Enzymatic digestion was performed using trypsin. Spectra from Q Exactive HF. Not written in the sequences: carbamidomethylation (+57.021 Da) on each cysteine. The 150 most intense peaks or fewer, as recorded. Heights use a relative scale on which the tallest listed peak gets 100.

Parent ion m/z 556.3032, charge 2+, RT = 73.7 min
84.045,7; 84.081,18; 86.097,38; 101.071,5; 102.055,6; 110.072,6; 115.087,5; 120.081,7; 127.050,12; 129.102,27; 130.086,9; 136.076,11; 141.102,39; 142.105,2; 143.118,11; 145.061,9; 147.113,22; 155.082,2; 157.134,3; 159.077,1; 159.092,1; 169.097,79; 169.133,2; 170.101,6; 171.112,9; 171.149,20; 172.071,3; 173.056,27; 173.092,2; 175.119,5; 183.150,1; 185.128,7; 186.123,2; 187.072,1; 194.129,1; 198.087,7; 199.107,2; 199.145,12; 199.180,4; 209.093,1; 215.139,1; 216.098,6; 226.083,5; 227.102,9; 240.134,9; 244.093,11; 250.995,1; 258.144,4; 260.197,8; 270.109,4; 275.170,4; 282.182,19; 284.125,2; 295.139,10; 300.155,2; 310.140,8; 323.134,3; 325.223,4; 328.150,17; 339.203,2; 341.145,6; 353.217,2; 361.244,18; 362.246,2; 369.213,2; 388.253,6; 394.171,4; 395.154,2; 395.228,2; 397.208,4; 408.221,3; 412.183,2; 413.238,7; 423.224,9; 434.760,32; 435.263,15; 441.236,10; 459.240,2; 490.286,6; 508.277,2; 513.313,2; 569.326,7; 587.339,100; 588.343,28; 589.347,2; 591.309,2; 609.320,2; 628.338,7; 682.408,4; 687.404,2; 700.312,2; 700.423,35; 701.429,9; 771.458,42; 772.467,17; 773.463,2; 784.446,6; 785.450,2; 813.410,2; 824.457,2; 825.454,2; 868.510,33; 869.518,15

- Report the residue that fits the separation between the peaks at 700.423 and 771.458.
  Spacing 71.035 -> alanine (A), residue mass 71.037.

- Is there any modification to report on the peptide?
  No reportable modification.

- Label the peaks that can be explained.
  147.113 [y1]; 260.197 [y2]; 361.244 [y3]; 490.286 [y4]; 587.339 [y5]; 700.423 [y6]; 771.458 [y7]; 868.510 [y8]; 434.760 [y8²⁺]; 173.056 [b2]; 244.093 [b3]; 341.145 [b4]; 412.183 [b5]; 129.102 [y1-H2O]; 130.086 [y1-NH3]; 569.326 [y5-H2O]; 682.408 [y6-H2O]; 226.083 [b3-H2O]; 323.134 [b4-H2O]; 394.171 [b5-H2O]; 145.061 [a2]; 216.098 [a3]; 141.102 [int AP-CO]; 157.134 [int AL-CO]; 159.077 [int DA-CO]; 169.097 [int AP]; 185.128 [int AL]; 187.072 [int DA]; 199.107 [int PE-CO]; 209.093 [int PE-H2O]; 215.139 [int TL]; 227.102 [int PE]; 240.134 [int APA]; 282.182 [int PAL]; 284.125 [int DAP]; 310.140 [int PET-H2O]; 328.150 [int PET]; 353.217 [int APAL]; 441.236 [int LPET]; 508.277 [int PALPE]; 609.320 [int PALPET]; 84.045 [E-H2O immonium]; 84.081 [K-NH3 immonium]; 86.097 [L/I immonium]; 102.055 [E immonium]; 142.105 [int AP-CO 13C]; 170.101 [int AP 13C]; 362.246 [y3 13C]; 435.263 [y8²⁺ 13C]; 588.343 [y5 13C]; 589.347 [y5 13C2]; 701.429 [y6 13C]; 772.467 [y7 13C]; 869.518 [y8 13C]

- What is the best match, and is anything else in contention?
  GDAPALPETLK
Assignment confidence: secure, 99%

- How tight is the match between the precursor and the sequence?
  The computed m/z is 556.3033; the error is therefore -0.2 ppm.

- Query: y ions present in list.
  y1, y2, y3, y4, y5, y6, y7 and y8.

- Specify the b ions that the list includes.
  b2, b3, b4 and b5.